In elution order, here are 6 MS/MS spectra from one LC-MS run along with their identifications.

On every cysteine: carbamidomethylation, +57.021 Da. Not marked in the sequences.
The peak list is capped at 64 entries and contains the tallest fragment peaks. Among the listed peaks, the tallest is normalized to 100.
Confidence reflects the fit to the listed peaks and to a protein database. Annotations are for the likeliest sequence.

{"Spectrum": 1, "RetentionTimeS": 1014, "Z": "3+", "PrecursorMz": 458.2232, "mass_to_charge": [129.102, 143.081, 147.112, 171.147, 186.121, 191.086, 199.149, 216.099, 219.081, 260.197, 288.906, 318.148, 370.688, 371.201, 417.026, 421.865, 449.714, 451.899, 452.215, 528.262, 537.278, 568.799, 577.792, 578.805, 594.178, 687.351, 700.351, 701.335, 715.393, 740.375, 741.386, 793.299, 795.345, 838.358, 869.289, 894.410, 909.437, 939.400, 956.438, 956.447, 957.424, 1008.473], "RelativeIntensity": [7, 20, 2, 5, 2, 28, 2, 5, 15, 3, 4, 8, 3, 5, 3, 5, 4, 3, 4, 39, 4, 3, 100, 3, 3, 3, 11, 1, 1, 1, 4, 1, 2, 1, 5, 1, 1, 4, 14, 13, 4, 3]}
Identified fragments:
147.112 y1 +K
740.375 y6
370.688 y6²⁺
956.447 y8 +TD
528.262 y9²⁺ +V
577.792 y10²⁺ +V
219.081 b2 +SM
318.148 b3 +V
129.102 y1-H2O
838.358 y7-NH3
568.799 y10-H2O²⁺
191.086 a2
452.215 prec-H2O³⁺
Putative peptide: SMVVTDNHEVNK
ID confidence: fairly confident
Formula: C56H93N17O21S
Error: +1.8 ppm

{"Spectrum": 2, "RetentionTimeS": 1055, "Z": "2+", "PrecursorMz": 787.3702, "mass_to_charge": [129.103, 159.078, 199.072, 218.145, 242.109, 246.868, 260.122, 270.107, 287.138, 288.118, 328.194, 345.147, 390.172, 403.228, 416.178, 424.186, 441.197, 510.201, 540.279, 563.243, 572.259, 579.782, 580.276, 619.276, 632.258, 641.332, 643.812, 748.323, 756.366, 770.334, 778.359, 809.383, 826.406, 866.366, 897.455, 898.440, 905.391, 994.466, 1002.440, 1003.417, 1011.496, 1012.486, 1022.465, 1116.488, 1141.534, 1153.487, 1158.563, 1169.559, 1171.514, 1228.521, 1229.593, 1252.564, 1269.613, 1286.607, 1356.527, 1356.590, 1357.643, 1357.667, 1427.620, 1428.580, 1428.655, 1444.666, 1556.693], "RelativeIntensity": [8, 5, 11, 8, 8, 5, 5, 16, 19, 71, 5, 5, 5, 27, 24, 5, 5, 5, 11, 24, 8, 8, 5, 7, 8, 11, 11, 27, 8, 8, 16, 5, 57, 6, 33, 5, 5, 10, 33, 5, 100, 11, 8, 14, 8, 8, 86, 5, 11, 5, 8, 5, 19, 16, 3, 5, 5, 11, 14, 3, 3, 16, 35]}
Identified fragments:
218.145 y2 +AK
403.228 y4 +GQ
540.279 y5 +H
641.332 y6 +T
826.406 y8 +GQ
897.455 y9 +A
1011.496 y10 +N
1158.563 y11 +F
579.782 y11²⁺
1286.607 y12 +Q
643.812 y12²⁺
1357.667 y13 +A
1444.666 y14 +S
288.118 b3 +(ac)-SSA
416.178 b4 +Q
563.243 b5 +F
748.323 b7 +NA
1171.514 b11
1228.521 b12 +G
1356.590 b13 +Q
1427.620 b14 +A
129.103 y1-H2O
328.194 y3-H2O
809.383 y8-NH3
994.466 y10-NH3
1141.534 y11-NH3
1269.613 y12-NH3
199.072 b2-H2O
270.107 b3-H2O
1153.487 b11-H2O
260.122 a3
778.359 prec-H2O²⁺
390.172 int. QFN
Putative peptide: (ac)-SSAQFNAGQTHGQAK
ID confidence: confident
Formula: C65H100N22O24
Error: -1.4 ppm

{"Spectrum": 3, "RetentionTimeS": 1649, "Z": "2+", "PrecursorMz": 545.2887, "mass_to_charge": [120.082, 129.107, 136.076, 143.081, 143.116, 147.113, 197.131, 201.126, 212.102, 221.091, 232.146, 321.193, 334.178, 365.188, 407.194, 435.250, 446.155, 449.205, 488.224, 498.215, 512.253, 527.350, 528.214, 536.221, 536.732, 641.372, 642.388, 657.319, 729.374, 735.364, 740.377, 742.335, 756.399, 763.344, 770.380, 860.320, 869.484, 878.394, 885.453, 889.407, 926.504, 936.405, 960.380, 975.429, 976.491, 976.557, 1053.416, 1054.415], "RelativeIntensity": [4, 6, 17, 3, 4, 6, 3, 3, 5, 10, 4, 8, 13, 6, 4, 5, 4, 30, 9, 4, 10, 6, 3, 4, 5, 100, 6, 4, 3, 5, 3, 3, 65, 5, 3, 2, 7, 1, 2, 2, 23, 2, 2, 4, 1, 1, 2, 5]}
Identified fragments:
641.372 y6
321.193 y6²⁺
756.399 y7 +D
869.484 y8 +I
435.250 y8²⁺
926.504 y9 +G
221.091 b2 +YG
334.178 b3 +I
449.205 b4 +D
136.076 Y immonium
Putative peptide: YGIDPAQIGR
ID confidence: fairly confident
Formula: C48H76N14O15
Error: +1.3 ppm

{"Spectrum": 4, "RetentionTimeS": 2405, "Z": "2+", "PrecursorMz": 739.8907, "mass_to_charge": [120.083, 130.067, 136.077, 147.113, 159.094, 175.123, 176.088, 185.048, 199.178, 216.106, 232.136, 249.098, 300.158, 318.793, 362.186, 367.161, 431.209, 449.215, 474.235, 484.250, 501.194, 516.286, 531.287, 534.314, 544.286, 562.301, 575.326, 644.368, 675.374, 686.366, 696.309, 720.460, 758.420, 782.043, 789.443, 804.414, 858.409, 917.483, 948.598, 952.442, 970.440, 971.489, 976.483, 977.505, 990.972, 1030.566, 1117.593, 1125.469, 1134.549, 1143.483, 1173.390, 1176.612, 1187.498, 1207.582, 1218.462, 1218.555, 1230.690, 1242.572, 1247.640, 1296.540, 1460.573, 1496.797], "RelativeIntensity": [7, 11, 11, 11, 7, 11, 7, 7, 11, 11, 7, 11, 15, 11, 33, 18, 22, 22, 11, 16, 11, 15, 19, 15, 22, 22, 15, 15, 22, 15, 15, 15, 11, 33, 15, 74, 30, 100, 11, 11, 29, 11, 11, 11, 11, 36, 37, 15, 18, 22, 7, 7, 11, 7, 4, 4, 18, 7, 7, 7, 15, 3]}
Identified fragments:
232.136 y2 +GR
531.287 y5 +GEI
644.368 y6 +L
804.414 y7 +C
917.483 y8 +L
1030.566 y9 +L
1117.593 y10 +S
1230.690 y11 +L
249.098 b2 +(pyro)-QH
362.186 b3 +L
449.215 b4 +S
562.301 b5 +L
675.374 b6 +L
1134.549 b10
1247.640 b11 +I
431.209 b4-H2O
544.286 b5-H2O
474.235 int. SLLC
Putative peptide: (pyro)-QHLSLLCLGEIGR
ID confidence: confident
Formula: C64H107N19O19S
Error: -2.9 ppm

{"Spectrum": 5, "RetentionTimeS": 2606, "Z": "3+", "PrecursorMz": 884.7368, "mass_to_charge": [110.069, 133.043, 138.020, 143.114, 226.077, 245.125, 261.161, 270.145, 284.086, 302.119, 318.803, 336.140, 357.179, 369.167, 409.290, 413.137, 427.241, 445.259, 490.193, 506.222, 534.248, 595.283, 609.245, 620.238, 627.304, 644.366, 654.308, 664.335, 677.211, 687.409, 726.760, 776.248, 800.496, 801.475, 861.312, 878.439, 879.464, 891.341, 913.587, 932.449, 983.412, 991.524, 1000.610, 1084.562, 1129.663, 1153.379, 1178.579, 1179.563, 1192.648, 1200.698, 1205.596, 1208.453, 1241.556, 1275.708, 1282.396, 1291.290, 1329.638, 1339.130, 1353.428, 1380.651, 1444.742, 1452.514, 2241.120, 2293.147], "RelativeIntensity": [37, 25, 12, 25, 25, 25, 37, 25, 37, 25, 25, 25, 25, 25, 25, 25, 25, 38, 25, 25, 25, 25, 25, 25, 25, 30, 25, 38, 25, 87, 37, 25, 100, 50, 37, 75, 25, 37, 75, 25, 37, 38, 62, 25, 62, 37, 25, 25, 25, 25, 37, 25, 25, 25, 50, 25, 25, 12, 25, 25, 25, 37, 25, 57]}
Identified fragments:
261.161 y2 +NK
687.409 y6
800.496 y7 +L
913.587 y8 +L
1000.610 y9 +S
1129.663 y10 +E
1200.698 y11 +A
1444.742 y13 +DE
1241.556 y21²⁺
1208.453 b10
1452.514 b12 +DE
726.760 b12²⁺
983.412 b17²⁺
861.312 b15-H2O²⁺
110.069 H immonium
133.043 C(cam) immonium
Putative peptide: AVCCMHMGNFDEAESLLLEALNK
ID confidence: fairly confident
Formula: C111H178N30O37S4
Error: +1.3 ppm

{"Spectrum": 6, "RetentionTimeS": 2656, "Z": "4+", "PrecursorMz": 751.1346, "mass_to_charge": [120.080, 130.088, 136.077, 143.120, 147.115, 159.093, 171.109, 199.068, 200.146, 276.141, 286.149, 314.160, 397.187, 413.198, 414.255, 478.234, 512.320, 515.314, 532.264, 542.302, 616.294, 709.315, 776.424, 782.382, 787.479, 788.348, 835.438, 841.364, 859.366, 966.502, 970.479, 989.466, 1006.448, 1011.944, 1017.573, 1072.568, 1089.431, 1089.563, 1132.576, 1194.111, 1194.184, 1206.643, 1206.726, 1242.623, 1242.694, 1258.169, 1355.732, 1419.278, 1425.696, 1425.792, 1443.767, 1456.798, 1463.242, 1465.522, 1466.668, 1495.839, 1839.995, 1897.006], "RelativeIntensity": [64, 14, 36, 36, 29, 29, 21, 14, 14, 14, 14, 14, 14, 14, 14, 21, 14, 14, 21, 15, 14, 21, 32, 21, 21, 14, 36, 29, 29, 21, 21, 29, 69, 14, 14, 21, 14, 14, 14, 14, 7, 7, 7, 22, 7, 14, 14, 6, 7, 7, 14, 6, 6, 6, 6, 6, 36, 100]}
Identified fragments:
147.115 y1 +K
1242.623 y11
1355.732 y12 +L
835.438 y15²⁺ +LNS
1839.995 y17 +GI
1897.006 y18 +G
171.109 b2 +AV
616.294 b7
788.348 b9 +GD
859.366 b10 +A
1006.448 b11 +F
130.088 y1-NH3
1425.696 y13-NH3
841.364 b10-H2O
143.120 a2
120.080 F immonium
Putative peptide: AVDTTGAGDAFVGGILNSLASDLSLHKDEK
ID confidence: fairly confident
Formula: C129H209N35O47
Error: +1.8 ppm

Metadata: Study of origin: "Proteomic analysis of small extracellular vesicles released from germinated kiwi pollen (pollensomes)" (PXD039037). Species sampled: Actinidia chinensis. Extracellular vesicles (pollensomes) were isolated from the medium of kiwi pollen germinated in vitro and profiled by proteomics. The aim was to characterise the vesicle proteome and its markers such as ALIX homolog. Sample conditions: material: extracellular vesicles from pollen; treatment: germinated pollen; medium: germination medium (10% sucrose, boric acid, calcium nitrate). Digest: trypsin. The mass spectrometer used for acquisition was TripleTOF 6600.